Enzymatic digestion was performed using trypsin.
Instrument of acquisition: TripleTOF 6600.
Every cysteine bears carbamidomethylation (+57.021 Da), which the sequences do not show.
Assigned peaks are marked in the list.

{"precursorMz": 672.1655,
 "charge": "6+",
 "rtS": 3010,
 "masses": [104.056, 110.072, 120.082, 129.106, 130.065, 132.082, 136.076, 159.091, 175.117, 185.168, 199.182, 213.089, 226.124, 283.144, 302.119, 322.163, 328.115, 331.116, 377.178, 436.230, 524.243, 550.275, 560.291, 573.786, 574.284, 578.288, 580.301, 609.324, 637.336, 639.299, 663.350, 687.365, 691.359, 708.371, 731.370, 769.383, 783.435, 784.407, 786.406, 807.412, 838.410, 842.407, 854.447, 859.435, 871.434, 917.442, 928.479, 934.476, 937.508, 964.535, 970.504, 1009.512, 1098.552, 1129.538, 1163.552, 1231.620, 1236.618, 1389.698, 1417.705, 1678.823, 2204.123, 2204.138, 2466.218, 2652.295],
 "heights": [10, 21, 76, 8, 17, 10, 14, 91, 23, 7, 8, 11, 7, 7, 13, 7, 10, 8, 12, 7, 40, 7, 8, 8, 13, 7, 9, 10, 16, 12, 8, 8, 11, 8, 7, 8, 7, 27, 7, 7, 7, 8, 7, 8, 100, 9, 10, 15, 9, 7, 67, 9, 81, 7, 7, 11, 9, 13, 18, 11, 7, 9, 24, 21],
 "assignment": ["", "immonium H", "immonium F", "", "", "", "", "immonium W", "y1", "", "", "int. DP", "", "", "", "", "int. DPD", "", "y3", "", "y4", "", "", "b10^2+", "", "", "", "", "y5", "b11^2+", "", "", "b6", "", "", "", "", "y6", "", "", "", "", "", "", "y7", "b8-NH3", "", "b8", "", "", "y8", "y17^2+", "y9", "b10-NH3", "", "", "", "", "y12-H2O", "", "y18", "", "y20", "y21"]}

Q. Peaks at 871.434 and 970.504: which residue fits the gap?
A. The gap is 99.070, which matches valine (V), residue mass 99.068.

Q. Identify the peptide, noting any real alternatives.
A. NPQTHLKDPDMVWDFWSLRPESLHQVSFLFSDR 99%

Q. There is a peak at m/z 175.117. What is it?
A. m/z 175.117 is identified as y1, representing the last residue (R), charge 1+.